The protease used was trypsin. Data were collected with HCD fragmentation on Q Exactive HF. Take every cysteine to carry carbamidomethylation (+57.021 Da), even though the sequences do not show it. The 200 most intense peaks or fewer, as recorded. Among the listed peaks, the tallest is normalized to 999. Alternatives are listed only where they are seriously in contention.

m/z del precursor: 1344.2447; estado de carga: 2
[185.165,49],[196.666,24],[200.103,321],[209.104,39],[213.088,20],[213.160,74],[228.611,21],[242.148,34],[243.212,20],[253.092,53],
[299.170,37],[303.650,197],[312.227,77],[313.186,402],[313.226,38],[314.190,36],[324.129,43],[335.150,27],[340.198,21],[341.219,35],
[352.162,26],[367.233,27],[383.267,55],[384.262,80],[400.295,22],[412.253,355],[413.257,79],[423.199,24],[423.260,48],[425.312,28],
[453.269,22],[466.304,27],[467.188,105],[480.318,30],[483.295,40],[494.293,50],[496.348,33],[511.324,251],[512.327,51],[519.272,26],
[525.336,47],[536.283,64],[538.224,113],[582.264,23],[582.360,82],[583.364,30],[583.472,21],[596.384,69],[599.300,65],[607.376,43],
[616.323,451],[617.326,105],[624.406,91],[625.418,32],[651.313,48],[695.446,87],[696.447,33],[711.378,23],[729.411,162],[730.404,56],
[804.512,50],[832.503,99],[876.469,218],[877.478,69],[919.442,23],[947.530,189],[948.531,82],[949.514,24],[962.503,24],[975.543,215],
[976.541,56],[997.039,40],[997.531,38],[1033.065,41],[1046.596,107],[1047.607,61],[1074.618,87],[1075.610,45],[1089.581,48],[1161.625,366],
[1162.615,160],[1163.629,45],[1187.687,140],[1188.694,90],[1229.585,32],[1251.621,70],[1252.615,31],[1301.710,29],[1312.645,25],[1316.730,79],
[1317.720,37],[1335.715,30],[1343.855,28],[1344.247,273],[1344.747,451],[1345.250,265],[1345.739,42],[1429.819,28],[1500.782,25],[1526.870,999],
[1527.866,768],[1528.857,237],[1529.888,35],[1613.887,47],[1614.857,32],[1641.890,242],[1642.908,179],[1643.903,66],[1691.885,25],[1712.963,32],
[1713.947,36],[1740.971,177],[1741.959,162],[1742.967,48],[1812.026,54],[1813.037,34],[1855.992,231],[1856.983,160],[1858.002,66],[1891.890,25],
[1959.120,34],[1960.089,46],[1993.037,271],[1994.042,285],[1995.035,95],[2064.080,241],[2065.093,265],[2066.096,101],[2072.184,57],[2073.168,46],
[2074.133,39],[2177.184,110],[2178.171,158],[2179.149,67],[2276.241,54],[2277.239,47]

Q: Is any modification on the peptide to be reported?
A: No reportable modification.

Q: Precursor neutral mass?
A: 2686.475 Da, where the mass equals 2 times (m/z − 1.00728).

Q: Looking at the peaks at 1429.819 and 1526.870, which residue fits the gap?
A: Between the peaks lies a gap of 97.051, matching proline (P), for which the residue mass is 97.053.

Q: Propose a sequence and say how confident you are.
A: AQLVVIAHDVDPIELVVFLPALCR
Match confidence: 99%
Runners-up: none in contention

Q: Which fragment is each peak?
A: 335.15 is y2, 519.27 is y4, 616.32 is y5, 729.41 is y6, 876.47 is y7, 975.54 is y8, 1074.62 is y9, 1187.69 is y10, 1316.73 is y11, 1429.82 is y12, 1526.87 is y13, 1641.89 is y14, 1740.97 is y15, 1855.99 is y16, 1993.04 is y17, 997.04 is y17++, 2064.08 is y18, 2177.18 is y19, 2276.24 is y20, 200.10 is b2, 313.19 is b3, 412.25 is b4, 511.32 is b5, 624.41 is b6, 695.45 is b7, 832.50 is b8, 947.53 is b9, 1046.60 is b10, 1161.63 is b11, 1500.78 is b14, 1613.89 is b15, 1712.96 is b16, 1812.03 is b17, 1959.12 is b18, 2072.18 is b19, 599.30 is y5-NH3, 494.29 is b5-NH3, 607.38 is b6-NH3, 384.26 is a4, 804.51 is a8, 1335.72 is p-NH3++, 1344.25 is p++, 185.17 is internal LV-CO, 209.10 is internal AH, 213.09 is internal DP, 213.16 is internal LV, 242.15 is internal QL, 253.09 is internal HD, 312.23 is internal LVV, 324.13 is internal AHD, 341.22 is internal QLV, 352.16 is internal HDV, 383.27 is internal VVIA, 423.20 is internal AHDV, 425.31 is internal LVVI, 453.27 is internal PIEL, 467.19 is internal HDVD, 314.19 is b3 13C, 413.26 is b4 13C, 512.33 is b5 13C, 617.33 is y5 13C, 696.45 is b7 13C, 877.48 is y7 13C, 948.53 is b9 13C, 976.54 is y8 13C, 1047.61 is b10 13C, 1188.69 is y10 13C, 1344.75 is p++ 13C, 1345.25 is p++ 13C2, 1527.87 is y13 13C, 1528.86 is y13 13C2, 1813.04 is b17 13C, 1856.98 is y16 13C, 1858.00 is y16 13C2, 1994.04 is y17 13C, 1995.04 is y17 13C2, 2065.09 is y18 13C, 2066.10 is y18 13C2, 2178.17 is y19 13C, 2277.24 is y20 13C

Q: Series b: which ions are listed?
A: b2, b3, b4, b5, b6, b7, b8, b9, b10, b11, b14, b15, b16, b17, b18 and b19.

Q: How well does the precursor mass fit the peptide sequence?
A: By calculation the m/z is 1344.2513, which means an error of -4.9 ppm.